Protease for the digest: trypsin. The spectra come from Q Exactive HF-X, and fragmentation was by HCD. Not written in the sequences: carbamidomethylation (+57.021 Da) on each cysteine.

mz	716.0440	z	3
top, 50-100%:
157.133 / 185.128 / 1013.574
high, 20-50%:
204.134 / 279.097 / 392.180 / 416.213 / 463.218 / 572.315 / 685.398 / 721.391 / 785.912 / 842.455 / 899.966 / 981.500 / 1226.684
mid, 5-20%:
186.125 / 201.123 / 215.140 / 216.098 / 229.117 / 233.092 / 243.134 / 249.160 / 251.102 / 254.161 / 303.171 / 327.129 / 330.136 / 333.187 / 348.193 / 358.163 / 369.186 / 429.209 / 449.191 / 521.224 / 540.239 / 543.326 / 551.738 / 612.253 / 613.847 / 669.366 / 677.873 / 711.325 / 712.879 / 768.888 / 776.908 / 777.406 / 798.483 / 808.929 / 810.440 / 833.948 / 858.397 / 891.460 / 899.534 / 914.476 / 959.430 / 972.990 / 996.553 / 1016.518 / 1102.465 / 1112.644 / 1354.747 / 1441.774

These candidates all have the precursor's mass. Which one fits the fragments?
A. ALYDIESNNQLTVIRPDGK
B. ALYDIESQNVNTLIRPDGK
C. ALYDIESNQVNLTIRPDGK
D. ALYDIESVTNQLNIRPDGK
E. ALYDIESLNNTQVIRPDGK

The answer is B, ALYDIESQNVNTLIRPDGK. b and y ions that find a matching peak: 16 for A, 22 for B, 19 for C, 17 for D and 17 for E.

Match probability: 99%
Identified fragments: a2 at 157.133 | b2 at 185.128 | y2-H2O at 186.125 | int DI-CO at 201.123 | y2 at 204.134 | int TL at 215.140 | int SQ at 216.098 | int DI at 229.117 | int IE at 243.134 | int YD-CO at 251.102 | int RP at 254.161 | int YD at 279.097 | b3 at 348.193 | int DIE at 358.163 | int RPD at 369.186 | int LYD at 392.180 | y4 at 416.213 | int SQNV at 429.209 | b4 at 463.218 | int YDIE at 521.224 | y5 at 572.315 | y11^2 at 613.847 | y12-NH3^2 at 669.366 | y12^2 at 677.873 | y6 at 685.398 | y13-NH3^2 at 712.879 | y13^2 at 721.391 | y14-H2O^2 at 776.908 | y14-NH3^2 at 777.406 | y14^2 at 785.912 | y7 at 798.483 | y15-NH3^2 at 833.948 | y15^2 at 842.455 | y16-NH3^2 at 891.460 | y8 at 899.534 | y16^2 at 899.966 | b16^2 at 914.476 | y17-NH3^2 at 972.990 | y17^2 at 981.500 | y9-NH3 at 996.553 | y9 at 1013.574 | y10 at 1112.644 | y11 at 1226.684 | y12 at 1354.747 | y13 at 1441.774